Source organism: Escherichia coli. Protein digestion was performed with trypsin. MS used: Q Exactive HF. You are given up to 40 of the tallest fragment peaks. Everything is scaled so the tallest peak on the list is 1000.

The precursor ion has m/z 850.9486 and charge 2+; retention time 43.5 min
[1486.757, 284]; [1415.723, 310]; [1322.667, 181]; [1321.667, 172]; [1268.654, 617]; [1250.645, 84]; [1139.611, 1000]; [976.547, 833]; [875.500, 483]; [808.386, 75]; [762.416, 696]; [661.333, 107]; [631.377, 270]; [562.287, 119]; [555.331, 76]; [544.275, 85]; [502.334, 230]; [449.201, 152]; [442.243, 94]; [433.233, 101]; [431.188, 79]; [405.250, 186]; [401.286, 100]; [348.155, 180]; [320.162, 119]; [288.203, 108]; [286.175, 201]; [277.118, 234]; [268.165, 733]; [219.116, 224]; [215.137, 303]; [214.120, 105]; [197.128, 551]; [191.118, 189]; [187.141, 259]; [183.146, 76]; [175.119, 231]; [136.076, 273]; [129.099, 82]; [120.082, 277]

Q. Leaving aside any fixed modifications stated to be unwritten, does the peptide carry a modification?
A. Modifications to report: none.

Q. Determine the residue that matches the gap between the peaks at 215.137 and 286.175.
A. With a residue mass of 71.037, alanine (A) matches the gap of 71.038.

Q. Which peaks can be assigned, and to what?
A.
ion	m/z
y1+	175.119
y2+	288.203
y3+	401.286
y4+	502.334
y5+	631.377
y6+	762.416
y7+	875.500
y8+	976.547
y9+	1139.611
y10+	1268.654
y11+	1415.723
y12+	1486.757
b2+	215.137
b3+	286.175
b5+	562.287
y10-H2O+	1250.645
b2-H2O+	197.128
b3-H2O+	268.165
b5-H2O+	544.275
b7-H2O+	808.386
a2+	187.141
int(FE)	277.118
int(TAF)	320.162
int(AFE)	348.155
int(TAFE)	449.201
imm F	120.082
imm Y	136.076

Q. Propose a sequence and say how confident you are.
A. LTAFEYTIMETLIR
Conf.: very high, 99%

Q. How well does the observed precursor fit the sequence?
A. theoretical_mz=850.9500; error=-1.7 ppm.